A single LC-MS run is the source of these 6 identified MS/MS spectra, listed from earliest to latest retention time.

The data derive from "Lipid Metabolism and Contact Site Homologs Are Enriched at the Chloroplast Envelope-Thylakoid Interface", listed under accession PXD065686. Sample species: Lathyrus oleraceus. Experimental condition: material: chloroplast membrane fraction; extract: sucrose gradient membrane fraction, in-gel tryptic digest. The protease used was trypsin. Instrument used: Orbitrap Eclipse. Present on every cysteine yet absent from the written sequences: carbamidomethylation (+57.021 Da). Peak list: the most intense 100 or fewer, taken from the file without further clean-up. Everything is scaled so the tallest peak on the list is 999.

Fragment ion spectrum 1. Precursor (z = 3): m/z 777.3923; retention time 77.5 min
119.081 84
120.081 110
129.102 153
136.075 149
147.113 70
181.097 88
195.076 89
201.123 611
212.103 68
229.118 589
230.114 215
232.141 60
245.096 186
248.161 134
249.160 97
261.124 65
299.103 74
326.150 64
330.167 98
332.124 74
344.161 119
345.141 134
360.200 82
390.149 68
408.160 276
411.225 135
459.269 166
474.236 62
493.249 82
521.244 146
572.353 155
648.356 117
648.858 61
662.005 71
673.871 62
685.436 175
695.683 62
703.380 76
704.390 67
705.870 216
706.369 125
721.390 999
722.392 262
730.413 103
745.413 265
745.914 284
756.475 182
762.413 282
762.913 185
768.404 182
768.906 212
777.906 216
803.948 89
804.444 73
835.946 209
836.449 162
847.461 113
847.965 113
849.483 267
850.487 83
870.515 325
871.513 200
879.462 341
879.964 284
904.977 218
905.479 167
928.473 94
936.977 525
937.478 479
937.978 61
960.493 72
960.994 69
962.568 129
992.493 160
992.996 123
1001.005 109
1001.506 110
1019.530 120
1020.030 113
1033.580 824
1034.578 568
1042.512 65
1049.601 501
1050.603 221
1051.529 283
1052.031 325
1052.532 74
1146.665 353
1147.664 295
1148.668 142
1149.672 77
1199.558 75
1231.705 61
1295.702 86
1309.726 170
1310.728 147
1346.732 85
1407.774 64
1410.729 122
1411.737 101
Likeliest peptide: VETQDSFLDM[+15.9949]VSLKPGGVYTK - very high, 99%
Assignments: {"120.081": "imm. F", "129.102": "y1-18", "136.075": "imm. Y", "147.113": "y1", "201.123": "a2", "212.103": "int(PGG)", "229.118": "b2", "230.114": "int(TQ)", "248.161": "y2", "330.167": "b3", "345.141": "int(TQD)", "411.225": "y3", "474.236": "int(PGGVY)", "648.356": "y12^2+", "648.858": "y12^2+ isotope", "673.871": "y13-64^2+", "703.380": "y7-18", "705.870": "y13^2+", "706.369": "y13^2+ isotope", "721.390": "y7", "722.392": "y7 isotope", "730.413": "y14-64^2+", "762.413": "y14^2+", "762.913": "y14^2+ isotope", "803.948": "y15-64^2+", "804.444": "y15-64^2+ isotope", "835.946": "y15^2+", "836.449": "y15^2+ isotope", "847.461": "y16-64^2+", "847.965": "y16-64^2+ isotope", "849.483": "y8", "850.487": "y8 isotope", "879.462": "y16^2+", "879.964": "y16^2+ isotope", "904.977": "y17-64^2+", "905.479": "y17-64^2+ isotope", "936.977": "y17^2+", "937.478": "y17^2+ isotope", "937.978": "y17^2+ 2nd isotope", "962.568": "y9", "992.493": "y18-17^2+", "992.996": "y18-17^2+ isotope", "1001.005": "y18^2+", "1001.506": "y18^2+ isotope", "1019.530": "y19-64^2+", "1020.030": "y19-64^2+ isotope", "1049.601": "y10", "1050.603": "y10 isotope", "1051.529": "y19^2+", "1052.031": "y19^2+ isotope", "1052.532": "y19^2+ 2nd isotope", "1231.705": "y12-64", "1295.702": "y12", "1346.732": "y13-64", "1410.729": "y13", "1411.737": "y13 isotope"}
Another precursor seems to contribute: M[+15.9949]PYIYNALIVQGR (2+, m/z 777.41): y2 232.141, b2 245.096, y3 360.200, b3 408.160, y4 459.269, b4 521.244, y5 572.353, y6 685.436, y7 756.475, y8 870.515, y9 1033.580, y10 1146.665, y11 1309.726

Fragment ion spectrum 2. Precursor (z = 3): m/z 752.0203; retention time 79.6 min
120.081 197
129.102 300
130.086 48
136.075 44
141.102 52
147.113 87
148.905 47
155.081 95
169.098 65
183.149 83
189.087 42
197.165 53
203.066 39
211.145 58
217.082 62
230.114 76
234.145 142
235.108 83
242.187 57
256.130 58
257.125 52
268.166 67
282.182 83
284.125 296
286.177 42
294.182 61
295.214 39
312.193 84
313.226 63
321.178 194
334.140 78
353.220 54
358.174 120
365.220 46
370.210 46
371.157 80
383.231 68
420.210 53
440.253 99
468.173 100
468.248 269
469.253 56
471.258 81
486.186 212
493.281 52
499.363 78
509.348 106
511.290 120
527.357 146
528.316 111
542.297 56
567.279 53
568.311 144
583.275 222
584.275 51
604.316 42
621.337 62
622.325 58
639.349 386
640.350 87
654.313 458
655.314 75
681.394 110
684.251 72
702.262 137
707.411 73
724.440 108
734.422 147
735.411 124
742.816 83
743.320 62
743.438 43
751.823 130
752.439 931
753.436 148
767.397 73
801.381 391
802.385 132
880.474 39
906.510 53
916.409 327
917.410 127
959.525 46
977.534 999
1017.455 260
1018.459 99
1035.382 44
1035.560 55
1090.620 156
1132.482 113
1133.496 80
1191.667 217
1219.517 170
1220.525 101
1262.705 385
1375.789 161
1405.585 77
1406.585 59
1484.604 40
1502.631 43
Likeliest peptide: APITQQLPGESDTDFADFSSK - very high, 99%
Assignments: {"120.081": "imm. F", "129.102": "y1-18", "130.086": "y1-17", "141.102": "a2", "147.113": "y1", "155.081": "int(PG)", "169.098": "b2", "183.149": "int(PI-28)", "189.087": "int(ES-28)", "203.066": "int(SD)", "211.145": "int(PI)", "217.082": "int(ES)", "230.114": "int(TQ)", "234.145": "y2", "235.108": "int(FS)", "257.125": "int(QQ)", "268.166": "int(LPG)", "282.182": "b3", "284.125": "int(PGE)", "294.182": "int(PIT-18)", "312.193": "int(PIT)", "321.178": "y3", "334.140": "int(DFA)", "358.174": "int(TQQ)", "365.220": "b4-18", "370.210": "int(QQL)", "371.157": "int(PGES)", "383.231": "b4", "440.253": "int(PITQ)", "468.248": "y4", "469.253": "y4 isotope", "471.258": "int(ITQQ)", "486.186": "int(PGESD)", "493.281": "b5-18", "511.290": "b5", "568.311": "int(PITQQ)", "583.275": "y5", "584.275": "y5 isotope", "621.337": "b6-18", "622.325": "b6-17", "639.349": "b6", "640.350": "b6 isotope", "654.313": "y6", "655.314": "y6 isotope", "681.394": "int(PITQQL)", "734.422": "b7-18", "735.411": "b7-17", "742.816": "y14-18^2+", "743.320": "y14-18^2+ isotope", "801.381": "y7", "802.385": "y7 isotope", "906.510": "b9", "916.409": "y8", "917.410": "y8 isotope", "1017.455": "y9", "1018.459": "y9 isotope", "1035.560": "b10", "1132.482": "y10", "1133.496": "y10 isotope", "1219.517": "y11", "1220.525": "y11 isotope", "1405.585": "y13", "1406.585": "y13 isotope", "1502.631": "y14"}

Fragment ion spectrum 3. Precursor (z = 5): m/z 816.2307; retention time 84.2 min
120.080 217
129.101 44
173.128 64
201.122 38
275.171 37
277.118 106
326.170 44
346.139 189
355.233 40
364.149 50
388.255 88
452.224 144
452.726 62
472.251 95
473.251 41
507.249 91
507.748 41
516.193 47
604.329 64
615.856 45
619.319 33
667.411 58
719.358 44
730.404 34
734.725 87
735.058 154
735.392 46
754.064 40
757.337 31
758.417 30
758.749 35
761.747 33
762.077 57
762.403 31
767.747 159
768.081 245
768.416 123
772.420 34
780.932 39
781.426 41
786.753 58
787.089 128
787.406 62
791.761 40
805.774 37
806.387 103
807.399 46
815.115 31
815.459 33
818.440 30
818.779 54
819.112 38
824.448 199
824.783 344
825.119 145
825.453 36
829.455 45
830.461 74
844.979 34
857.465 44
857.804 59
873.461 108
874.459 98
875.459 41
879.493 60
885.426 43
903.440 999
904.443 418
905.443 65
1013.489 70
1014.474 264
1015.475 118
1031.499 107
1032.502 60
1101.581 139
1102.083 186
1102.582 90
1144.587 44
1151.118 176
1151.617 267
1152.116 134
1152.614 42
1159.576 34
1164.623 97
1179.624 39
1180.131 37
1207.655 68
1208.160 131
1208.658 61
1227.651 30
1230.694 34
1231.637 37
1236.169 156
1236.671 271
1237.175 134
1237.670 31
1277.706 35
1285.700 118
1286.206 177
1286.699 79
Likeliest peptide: SAASSKGKITLSVTQTKPETGEVIGVFESIQPSDTDLGAK - very high, 99%
Assignments: {"120.080": "imm. F", "129.101": "y1-18", "201.122": "y2-17", "275.171": "y3", "277.118": "int(FE)", "346.139": "int(FES-18)", "364.149": "int(FES)", "388.255": "y4", "452.224": "y9^2+", "452.726": "y9^2+ isotope", "507.249": "y10-18^2+", "507.748": "y10-18^2+ isotope", "516.193": "int(PSDTD)", "604.329": "y6", "615.856": "b13^2+", "719.358": "y7", "730.404": "b15^2+", "734.725": "b22^3+", "735.058": "b22^3+ isotope", "735.392": "b22^3+ 2nd isotope", "767.747": "b23^3+", "768.081": "b23^3+ isotope", "768.416": "b23^3+ 2nd isotope", "772.420": "b16-17^2+", "780.932": "b16^2+", "781.426": "b16^2+ isotope", "806.387": "y8", "824.448": "b25^3+", "824.783": "b25^3+ isotope", "825.119": "b25^3+ 2nd isotope", "825.453": "b25^3+ 3rd isotope", "844.979": "b17^2+", "857.465": "b26^3+", "857.804": "b26^3+ isotope", "885.426": "y9-18", "903.440": "y9", "904.443": "y9 isotope", "905.443": "y9 2nd isotope", "1013.489": "y10-18", "1014.474": "y10-17", "1015.475": "y10-17 isotope", "1031.499": "y10", "1032.502": "y10 isotope", "1101.581": "b22^2+", "1102.083": "b22^2+ isotope", "1102.582": "b22^2+ 2nd isotope", "1144.587": "y11", "1151.118": "b23^2+", "1151.617": "b23^2+ isotope", "1152.116": "b23^2+ 2nd isotope", "1152.614": "b23^2+ 3rd isotope", "1207.655": "b24^2+", "1208.160": "b24^2+ isotope", "1208.658": "b24^2+ 2nd isotope", "1227.651": "b25-17^2+", "1230.694": "b13", "1236.169": "b25^2+", "1236.671": "b25^2+ isotope", "1237.175": "b25^2+ 2nd isotope", "1237.670": "b25^2+ 3rd isotope", "1285.700": "b26^2+", "1286.206": "b26^2+ isotope", "1286.699": "b26^2+ 2nd isotope"}
Another precursor seems to contribute: LVAAIDGLPDPGGPLVK (2+, m/z 816.47): b4 355.233, y7 667.411, y9 879.493, y12 1164.623, y13 1277.706

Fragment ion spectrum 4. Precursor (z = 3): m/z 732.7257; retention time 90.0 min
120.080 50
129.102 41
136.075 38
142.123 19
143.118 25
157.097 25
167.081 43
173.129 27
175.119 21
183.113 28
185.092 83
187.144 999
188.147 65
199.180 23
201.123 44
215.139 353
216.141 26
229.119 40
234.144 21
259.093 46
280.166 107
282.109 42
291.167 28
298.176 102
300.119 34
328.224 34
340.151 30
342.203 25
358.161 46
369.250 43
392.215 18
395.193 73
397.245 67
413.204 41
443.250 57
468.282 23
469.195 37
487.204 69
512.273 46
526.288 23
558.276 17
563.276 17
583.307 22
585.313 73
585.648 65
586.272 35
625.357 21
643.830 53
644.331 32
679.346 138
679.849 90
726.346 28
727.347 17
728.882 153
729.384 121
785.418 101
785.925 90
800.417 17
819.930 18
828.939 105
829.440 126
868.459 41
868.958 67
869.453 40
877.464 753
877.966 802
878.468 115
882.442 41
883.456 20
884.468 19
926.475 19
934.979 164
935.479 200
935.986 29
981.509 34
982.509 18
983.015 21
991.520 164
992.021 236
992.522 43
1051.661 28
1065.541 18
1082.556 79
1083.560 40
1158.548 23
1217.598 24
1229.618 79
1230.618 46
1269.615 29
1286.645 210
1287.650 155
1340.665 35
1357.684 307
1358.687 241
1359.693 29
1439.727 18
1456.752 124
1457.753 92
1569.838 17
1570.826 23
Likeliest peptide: TLLDPSLVAGFTVRYGNTGSK - very high, 99%
Assignments: {"120.080": "imm. F", "129.102": "y1-18", "136.075": "imm. Y", "157.097": "int(PS-28)", "167.081": "int(PS-18)", "173.129": "int(SL-28)", "183.113": "int(SL-18)", "185.092": "int(PS)", "187.144": "a2", "188.147": "a2 isotope", "201.123": "int(SL)", "215.139": "b2", "216.141": "b2 isotope", "229.119": "int(LD)", "234.144": "y2", "280.166": "int(PSL-18)", "282.109": "int(DPS-18)", "291.167": "y3", "298.176": "int(PSL)", "300.119": "int(DPS)", "328.224": "b3", "342.203": "int(LLD)", "392.215": "y4", "397.245": "int(PSLV)", "413.204": "int(LDPS)", "443.250": "b4", "468.282": "int(PSLVA)", "563.276": "y6", "643.830": "y12^2+", "644.331": "y12^2+ isotope", "679.346": "y13^2+", "679.849": "y13^2+ isotope", "726.346": "y7", "727.347": "y7 isotope", "728.882": "y14^2+", "729.384": "y14^2+ isotope", "785.418": "y15^2+", "785.925": "y15^2+ isotope", "819.930": "y16-18^2+", "828.939": "y16^2+", "829.440": "y16^2+ isotope", "868.459": "y17-18^2+", "868.958": "y17-17^2+", "869.453": "y17-17^2+ isotope", "877.464": "y17^2+", "877.966": "y17^2+ isotope", "878.468": "y17^2+ 2nd isotope", "882.442": "y8", "934.979": "y18^2+", "935.479": "y18^2+ isotope", "935.986": "y18^2+ 2nd isotope", "981.509": "y9", "982.509": "y9 isotope", "991.520": "y19^2+", "992.021": "y19^2+ isotope", "992.522": "y19^2+ 2nd isotope", "1065.541": "y10-17", "1082.556": "y10", "1083.560": "y10 isotope", "1229.618": "y11", "1230.618": "y11 isotope", "1269.615": "y12-17", "1286.645": "y12", "1287.650": "y12 isotope", "1340.665": "y13-17", "1357.684": "y13", "1358.687": "y13 isotope", "1359.693": "y13 2nd isotope", "1439.727": "y14-17", "1456.752": "y14", "1457.753": "y14 isotope", "1569.838": "y15"}

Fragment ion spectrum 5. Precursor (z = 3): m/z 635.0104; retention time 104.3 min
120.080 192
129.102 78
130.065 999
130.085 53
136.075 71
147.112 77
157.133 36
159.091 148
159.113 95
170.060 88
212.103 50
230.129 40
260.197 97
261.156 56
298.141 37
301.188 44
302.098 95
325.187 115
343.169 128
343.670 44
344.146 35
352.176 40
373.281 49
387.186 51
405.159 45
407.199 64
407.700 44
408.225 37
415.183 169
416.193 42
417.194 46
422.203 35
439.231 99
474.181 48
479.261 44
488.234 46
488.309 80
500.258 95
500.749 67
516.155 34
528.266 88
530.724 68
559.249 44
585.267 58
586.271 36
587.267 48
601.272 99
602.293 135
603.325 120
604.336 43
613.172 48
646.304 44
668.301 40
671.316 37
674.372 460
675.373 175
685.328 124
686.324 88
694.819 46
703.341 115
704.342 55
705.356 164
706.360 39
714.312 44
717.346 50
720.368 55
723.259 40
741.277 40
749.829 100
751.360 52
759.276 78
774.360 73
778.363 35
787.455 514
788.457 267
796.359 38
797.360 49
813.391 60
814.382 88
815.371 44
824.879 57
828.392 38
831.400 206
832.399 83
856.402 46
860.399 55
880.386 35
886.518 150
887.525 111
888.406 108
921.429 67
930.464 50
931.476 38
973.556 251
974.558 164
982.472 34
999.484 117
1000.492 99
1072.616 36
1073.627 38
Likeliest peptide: NPLNYTQVSVLADDILK - very high, 99%
Assignments: {"129.102": "y1-18", "130.085": "y1-17", "136.075": "imm. Y", "147.112": "y1", "212.103": "b2", "260.197": "y2", "302.098": "int(ADD)", "325.187": "b3", "344.146": "int(DDI)", "373.281": "y3", "415.183": "int(LADD)", "422.203": "b4-17", "439.231": "b4", "488.309": "y4", "585.267": "b5-17", "586.271": "b5-17 isotope", "602.293": "b5", "674.372": "y6", "675.373": "y6 isotope", "685.328": "b6-18", "703.341": "b6", "704.342": "b6 isotope", "787.455": "y7", "788.457": "y7 isotope", "813.391": "b7-18", "831.400": "b7", "832.399": "b7 isotope", "886.518": "y8", "887.525": "y8 isotope", "930.464": "b8", "973.556": "y9", "974.558": "y9 isotope", "999.484": "b9-18", "1000.492": "b9-18 isotope", "1072.616": "y10", "1073.627": "y10 isotope"}

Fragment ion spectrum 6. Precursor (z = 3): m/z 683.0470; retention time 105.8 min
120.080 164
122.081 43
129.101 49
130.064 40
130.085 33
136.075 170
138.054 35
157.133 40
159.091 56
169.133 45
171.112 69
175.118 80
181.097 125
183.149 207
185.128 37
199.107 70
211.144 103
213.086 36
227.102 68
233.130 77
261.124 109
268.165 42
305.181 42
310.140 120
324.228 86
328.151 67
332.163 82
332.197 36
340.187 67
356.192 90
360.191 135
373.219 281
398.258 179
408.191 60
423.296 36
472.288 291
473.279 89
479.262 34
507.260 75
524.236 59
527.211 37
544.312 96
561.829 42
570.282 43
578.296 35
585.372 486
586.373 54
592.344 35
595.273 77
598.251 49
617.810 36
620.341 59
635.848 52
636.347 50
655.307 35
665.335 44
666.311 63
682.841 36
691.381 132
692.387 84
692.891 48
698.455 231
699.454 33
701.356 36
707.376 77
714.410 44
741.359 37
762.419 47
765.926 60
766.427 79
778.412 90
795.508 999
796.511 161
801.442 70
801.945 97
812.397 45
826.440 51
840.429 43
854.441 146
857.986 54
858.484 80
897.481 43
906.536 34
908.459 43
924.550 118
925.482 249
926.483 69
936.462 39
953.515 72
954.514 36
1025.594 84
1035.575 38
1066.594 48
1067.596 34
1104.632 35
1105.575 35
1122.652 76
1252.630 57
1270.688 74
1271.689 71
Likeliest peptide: FPYVIAYAPTEPLLVPTR - very high, 99%
Assignments: {"120.080": "imm. F", "136.075": "imm. Y", "157.133": "int(IA-28)", "171.112": "int(PT-28)", "175.118": "y1", "181.097": "int(PT-18)", "183.149": "int(PL-28)", "185.128": "int(IA)", "199.107": "int(PT)", "211.144": "int(PL)", "227.102": "int(EP)", "233.130": "int(PY-28)", "261.124": "int(PY)", "310.140": "int(PTE-18)", "324.228": "int(PLL)", "328.151": "int(PTE)", "332.163": "int(YAP)", "340.187": "int(EPL)", "356.192": "y3-17", "360.191": "int(PYV)", "373.219": "y3", "398.258": "y7^2+", "408.191": "b3", "423.296": "int(PLLV)", "472.288": "y4", "473.279": "int(PYVI)", "479.262": "a4", "507.260": "b4", "544.312": "int(PYVIA)", "561.829": "y10^2+", "585.372": "y5", "586.373": "y5 isotope", "620.341": "b5", "691.381": "b6", "692.387": "b6 isotope", "698.455": "y6", "699.454": "y6 isotope", "707.376": "int(PYVIAY)", "795.508": "y7", "796.511": "y7 isotope", "854.441": "b7", "897.481": "a8", "906.536": "y8-18", "924.550": "y8", "925.482": "b8", "926.483": "b8 isotope", "1025.594": "y9", "1104.632": "y10-18", "1105.575": "b10-18", "1122.652": "y10", "1252.630": "b11"}